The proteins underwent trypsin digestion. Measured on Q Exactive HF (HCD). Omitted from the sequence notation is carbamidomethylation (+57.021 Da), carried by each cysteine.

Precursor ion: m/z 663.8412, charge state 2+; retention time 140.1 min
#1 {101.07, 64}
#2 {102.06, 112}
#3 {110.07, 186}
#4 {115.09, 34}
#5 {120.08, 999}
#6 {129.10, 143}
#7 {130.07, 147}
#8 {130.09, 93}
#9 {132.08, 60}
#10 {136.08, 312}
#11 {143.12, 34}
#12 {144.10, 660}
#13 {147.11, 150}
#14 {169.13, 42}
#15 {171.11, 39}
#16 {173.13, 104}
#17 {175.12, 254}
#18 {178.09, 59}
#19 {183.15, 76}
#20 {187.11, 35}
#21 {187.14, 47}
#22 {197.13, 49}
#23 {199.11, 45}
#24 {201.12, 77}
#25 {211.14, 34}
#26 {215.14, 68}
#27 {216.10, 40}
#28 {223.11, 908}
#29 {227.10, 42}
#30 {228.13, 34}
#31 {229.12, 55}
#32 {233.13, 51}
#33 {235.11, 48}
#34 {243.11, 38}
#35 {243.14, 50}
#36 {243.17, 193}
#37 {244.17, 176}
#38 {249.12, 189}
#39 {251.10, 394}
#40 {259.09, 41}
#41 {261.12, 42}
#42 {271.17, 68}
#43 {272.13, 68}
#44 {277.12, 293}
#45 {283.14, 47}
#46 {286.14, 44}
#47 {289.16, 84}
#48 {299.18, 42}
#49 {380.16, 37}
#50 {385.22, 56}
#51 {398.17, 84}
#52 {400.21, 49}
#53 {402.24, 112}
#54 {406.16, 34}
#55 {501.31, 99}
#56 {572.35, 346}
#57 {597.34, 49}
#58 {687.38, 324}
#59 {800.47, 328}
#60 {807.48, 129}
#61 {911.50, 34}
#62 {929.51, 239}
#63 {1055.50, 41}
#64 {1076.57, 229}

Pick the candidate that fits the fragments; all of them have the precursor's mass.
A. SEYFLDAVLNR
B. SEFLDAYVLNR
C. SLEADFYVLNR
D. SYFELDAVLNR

D, that is, SYFELDAVLNR. Count of matched b and y ions: 7 for A, 4 for B, 5 for C and 11 for D.

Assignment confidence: 99%
Peak identities:
| m/z | ion |
|---|---|
| 120.08 | F immonium |
| 223.11 | a_2 |
| 251.10 | b_2 |
| 572.35 | y_5 |
| 800.47 | y_7 |
| 687.38 | y_6 |
| 136.08 | Y immonium |
| 277.12 | int(FE) |
| 175.12 | y_1 |
| 929.51 | y_8 |
| 1076.57 | y_9 |
| 249.12 | int(FE-28) |
| 102.06 | E immonium |
| 402.24 | y_3 |
| 501.31 | y_4 |
| 289.16 | y_2 |
| 398.17 | b_3 |
| 201.12 | int(LD-28) |
| 272.13 | y_2-17 |
| 215.14 | int(EL-28) |
| 385.22 | y_3-17 |
| 229.12 | int(LD) |
| 243.14 | int(EL) |
| 286.14 | int(DAV) |
| 171.11 | int(AV) |
| 380.16 | b_3-18 |
| 911.50 | y_8-18 |
| 143.12 | int(AV-28) |
| 228.13 | int(LN) |